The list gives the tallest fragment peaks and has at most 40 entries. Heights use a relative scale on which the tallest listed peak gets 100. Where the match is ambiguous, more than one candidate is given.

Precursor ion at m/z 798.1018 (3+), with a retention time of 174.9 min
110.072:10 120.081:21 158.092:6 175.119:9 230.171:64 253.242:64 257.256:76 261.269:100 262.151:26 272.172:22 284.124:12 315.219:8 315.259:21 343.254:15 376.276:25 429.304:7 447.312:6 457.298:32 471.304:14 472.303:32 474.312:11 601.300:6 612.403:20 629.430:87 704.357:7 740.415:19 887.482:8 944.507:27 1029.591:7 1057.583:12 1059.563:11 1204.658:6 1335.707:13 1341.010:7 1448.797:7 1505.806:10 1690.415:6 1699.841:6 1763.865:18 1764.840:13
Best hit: [TMT6plex]-INPGEFGLFLSDEDPRK[TMT6plex] (prob. 0.99)
PTMs: a TMT 6/10/11-plex tag on the N-terminus and a TMT 6/10/11-plex tag on K17 | Theoretical neutral mass: 2391.2840 Da | Explained intensity: 51% | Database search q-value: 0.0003 | Species: Mytilus galloprovincialis | Stretches of unproven order: P3-E5, L10-D14, P15-R16
Fragment ions:
120.081: immonium F
230.171: whole tag
284.124: internal PGE
315.219: y3²⁺
315.259: a1
343.254: b1
376.276: y1
429.304: a2
457.298: b2
601.300: internal PGEFGL
612.403: y3-NH3
629.430: y3
740.415: b5
887.482: b6
944.507: b7
1029.591: a8
1057.583: b8
1204.658: b9
1335.707: y9
1448.797: y10
1505.806: y11
1763.865: b14

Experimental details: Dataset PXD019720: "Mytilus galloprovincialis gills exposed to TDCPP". In terms of species, the sample is from Mytilus galloprovincialis. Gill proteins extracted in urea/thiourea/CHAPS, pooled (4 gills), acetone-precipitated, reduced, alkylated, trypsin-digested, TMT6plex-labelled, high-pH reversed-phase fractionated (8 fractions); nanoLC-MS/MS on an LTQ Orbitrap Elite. Sample details: run type: fraction series; material: gills; mixed conditions: control, solvent control (acetone) and TDCPP 10 µg/L at 7 and 28 days; extract: high pH reversed-phase peptide fraction; fraction: fraction 5. Proteolysis was carried out with trypsin. Acquisition instrument: LTQ Orbitrap Elite.